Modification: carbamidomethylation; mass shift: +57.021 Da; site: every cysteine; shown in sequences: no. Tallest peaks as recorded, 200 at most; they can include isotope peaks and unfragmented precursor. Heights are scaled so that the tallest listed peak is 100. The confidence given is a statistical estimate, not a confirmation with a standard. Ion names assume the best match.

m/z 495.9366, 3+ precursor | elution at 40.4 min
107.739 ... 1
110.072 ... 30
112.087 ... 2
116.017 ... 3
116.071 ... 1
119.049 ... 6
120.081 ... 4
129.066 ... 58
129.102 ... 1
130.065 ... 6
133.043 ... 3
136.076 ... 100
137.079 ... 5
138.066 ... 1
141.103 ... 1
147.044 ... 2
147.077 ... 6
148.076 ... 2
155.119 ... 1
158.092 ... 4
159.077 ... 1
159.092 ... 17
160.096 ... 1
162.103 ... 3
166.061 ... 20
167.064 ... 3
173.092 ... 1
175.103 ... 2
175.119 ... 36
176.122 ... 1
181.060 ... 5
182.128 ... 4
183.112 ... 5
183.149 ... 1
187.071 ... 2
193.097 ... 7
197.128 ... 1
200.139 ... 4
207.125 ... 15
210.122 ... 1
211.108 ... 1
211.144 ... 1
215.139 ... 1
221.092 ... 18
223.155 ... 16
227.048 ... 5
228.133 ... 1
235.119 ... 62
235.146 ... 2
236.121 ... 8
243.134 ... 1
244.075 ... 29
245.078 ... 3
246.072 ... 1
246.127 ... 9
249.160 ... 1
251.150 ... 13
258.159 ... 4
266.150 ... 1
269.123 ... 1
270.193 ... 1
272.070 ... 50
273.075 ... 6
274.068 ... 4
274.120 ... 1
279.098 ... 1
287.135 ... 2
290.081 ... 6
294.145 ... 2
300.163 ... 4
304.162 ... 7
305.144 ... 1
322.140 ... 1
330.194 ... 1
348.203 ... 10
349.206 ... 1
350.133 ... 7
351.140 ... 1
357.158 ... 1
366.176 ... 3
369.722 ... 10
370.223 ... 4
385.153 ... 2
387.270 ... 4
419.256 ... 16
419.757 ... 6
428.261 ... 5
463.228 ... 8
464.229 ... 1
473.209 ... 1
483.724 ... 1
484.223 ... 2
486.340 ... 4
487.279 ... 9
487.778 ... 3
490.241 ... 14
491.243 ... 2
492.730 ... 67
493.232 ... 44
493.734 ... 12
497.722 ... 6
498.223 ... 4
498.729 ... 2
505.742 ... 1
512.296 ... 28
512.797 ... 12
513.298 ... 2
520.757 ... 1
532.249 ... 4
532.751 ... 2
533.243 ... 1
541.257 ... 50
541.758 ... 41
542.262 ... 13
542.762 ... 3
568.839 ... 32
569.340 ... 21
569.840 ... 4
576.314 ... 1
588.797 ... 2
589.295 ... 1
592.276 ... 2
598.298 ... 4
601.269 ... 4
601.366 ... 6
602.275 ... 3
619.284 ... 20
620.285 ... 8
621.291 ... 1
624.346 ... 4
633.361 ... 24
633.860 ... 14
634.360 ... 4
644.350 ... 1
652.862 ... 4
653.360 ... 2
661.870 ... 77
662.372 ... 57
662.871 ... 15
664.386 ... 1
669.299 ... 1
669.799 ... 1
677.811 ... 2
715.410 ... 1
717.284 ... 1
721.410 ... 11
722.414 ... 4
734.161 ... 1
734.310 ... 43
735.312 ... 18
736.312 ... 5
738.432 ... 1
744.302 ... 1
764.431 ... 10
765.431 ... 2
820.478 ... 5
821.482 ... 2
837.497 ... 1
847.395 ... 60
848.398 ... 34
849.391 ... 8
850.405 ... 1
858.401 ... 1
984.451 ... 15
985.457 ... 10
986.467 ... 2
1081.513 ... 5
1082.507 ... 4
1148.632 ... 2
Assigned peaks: 112.09 -> imm R-17, 136.08 -> imm Y, 137.08 -> imm Y M+1, 158.09 -> y1-17, 159.09 -> imm W, 160.10 -> imm W M+1, 175.12 -> y1, 176.12 -> y1 M+1, 193.10 -> a2, 221.09 -> b2, 322.14 -> a3, 350.13 -> b3, 351.14 -> b3 M+1, 369.72 -> y7^2+, 370.22 -> y7^2+ M+1, 419.26 -> y8^2+, 419.76 -> y8^2+ M+1, 428.26 -> y4, 512.30 -> y9^2+, 512.80 -> y9^2+ M+1, 513.30 -> y9^2+ M+2, 568.84 -> y10^2+, 569.34 -> y10^2+ M+1, 569.84 -> y10^2+ M+2, 598.30 -> b11-17^2+, 624.35 -> y11-18^2+, 633.36 -> y11^2+, 633.86 -> y11^2+ M+1, 634.36 -> y11^2+ M+2, 652.86 -> y12-18^2+, 653.36 -> y12-18^2+ M+1, 661.87 -> y12^2+, 662.37 -> y12^2+ M+1, 662.87 -> y12^2+ M+2, 664.39 -> y6-17, 721.41 -> y7-17, 722.41 -> y7-17 M+1, 738.43 -> y7, 820.48 -> y8-17, 821.48 -> y8-17 M+1, 837.50 -> y8
Possible identities:
#1 YGELWVGPRPGVR [0.99]
Elemental formula: C69H104N20O17
Error: -0.6 ppm
Matched intensity: 35%
Backbone bonds with an ion: 8 of 12
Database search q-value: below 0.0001
Observed mass: 1484.788 Da
Looks chimeric with: ECLPHIDEWER/3 at m/z 495.23, with 290.08 -> b2, 304.16 -> y2, 490.24 -> y3, 619.28 -> y4, 734.31 -> y5, 847.40 -> y6, 984.45 -> y7, 1081.51 -> y8

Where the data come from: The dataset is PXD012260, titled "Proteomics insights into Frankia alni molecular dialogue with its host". The sample derives from Frankia alni ACN14a. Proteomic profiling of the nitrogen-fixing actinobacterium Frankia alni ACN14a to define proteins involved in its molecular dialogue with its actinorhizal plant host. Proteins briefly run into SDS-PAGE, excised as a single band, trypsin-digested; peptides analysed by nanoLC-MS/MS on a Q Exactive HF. Cleavage enzyme: trypsin.